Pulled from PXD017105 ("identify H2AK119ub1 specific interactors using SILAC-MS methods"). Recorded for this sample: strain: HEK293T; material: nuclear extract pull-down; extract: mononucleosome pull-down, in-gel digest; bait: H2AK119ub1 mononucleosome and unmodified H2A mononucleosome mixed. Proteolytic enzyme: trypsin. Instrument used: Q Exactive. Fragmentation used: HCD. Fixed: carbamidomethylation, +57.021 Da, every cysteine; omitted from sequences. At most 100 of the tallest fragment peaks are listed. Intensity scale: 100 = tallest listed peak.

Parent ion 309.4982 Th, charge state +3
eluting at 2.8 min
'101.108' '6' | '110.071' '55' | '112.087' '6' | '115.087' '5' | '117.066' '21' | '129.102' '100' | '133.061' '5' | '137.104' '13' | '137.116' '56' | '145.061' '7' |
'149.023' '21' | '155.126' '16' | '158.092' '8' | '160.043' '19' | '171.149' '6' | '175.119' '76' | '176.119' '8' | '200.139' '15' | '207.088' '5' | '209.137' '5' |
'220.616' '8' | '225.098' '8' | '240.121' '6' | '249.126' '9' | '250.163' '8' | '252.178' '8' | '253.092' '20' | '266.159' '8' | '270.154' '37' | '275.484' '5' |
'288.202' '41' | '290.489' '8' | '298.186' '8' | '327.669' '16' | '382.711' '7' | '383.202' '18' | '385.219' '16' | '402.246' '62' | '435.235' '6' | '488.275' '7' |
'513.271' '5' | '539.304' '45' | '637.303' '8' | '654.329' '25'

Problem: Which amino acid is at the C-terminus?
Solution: The residue is arginine (R).

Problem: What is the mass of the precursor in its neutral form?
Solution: From (m/z − 1.00728) × 3 we get 925.473 Da.

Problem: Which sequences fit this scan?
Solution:
1) GSKDHNIR: 99%

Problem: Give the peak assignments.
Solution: Imm-K 101.108, Imm-H 110.071, Imm-R-NH3 112.087, a2 117.066, b2 145.061, y1-NH3 158.092, y1 175.119, internal DH-CO 225.098, internal DH 253.092, y4++ 270.154, y2 288.202, y7+++ 290.489, y5++ 327.669, y6-H2O++ 382.711, y6-NH3++ 383.202, y3-NH3 385.219, y3 402.246, y7++ 435.235, y4 539.304, y5-NH3 637.303, y5 654.329